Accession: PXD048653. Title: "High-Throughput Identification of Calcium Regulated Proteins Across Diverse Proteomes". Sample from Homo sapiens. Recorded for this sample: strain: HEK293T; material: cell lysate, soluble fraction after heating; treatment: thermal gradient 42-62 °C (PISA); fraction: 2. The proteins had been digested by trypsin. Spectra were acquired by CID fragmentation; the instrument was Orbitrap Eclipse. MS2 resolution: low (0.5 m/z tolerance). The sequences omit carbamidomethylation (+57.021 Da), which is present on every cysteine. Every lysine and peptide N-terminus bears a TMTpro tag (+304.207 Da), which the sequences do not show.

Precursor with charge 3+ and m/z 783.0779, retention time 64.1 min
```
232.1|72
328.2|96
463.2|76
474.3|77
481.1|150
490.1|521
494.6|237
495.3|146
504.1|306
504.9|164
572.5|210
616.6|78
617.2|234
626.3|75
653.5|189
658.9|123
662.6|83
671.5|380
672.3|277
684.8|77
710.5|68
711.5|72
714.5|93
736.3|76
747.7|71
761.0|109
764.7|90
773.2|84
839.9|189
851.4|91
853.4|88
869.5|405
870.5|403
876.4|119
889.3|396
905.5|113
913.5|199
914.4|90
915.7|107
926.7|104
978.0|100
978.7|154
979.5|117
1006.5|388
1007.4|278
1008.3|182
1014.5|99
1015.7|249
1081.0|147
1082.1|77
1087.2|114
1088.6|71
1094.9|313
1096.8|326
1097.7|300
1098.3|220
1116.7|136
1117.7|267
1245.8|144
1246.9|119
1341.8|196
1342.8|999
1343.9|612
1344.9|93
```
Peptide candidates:
- GTW(kyn)ESHPETTELVVLQGR 0.90
Mods: oxidation to kynurenine on W3 | Molecular formula: C96[13C]7H164N26[15N]2O34 | Monoisotopic mass: 2346.2140 Da | Precursor error: -0.9 ppm | Cleavages seen: 9 of 17 | Protein: Guanine nucleotide-binding protein-like 1 (GNL1, P36915) | Residues: 528-545 | Taxon: Homo sapiens | Measured neutral mass: 2346.212 Da | Residues whose order the peaks leave open: G1-T2, W3-S5, P7-T9, E11-L12, V14-Q16
Fragment matches: 232.1 (y2); 463.2 (b2); 504.1 (b6^2+); 572.5 (y5); 653.5 (b3 or y6-18); 671.5 (y6); 851.4 (b5-18); 869.5 (b5); 913.5 (y8); 914.4 (y8 isotope); 1006.5 (b6); 1007.4 (b6 isotope); 1014.5 (y9); 1087.2 (b17^2+); 1341.8 (y12)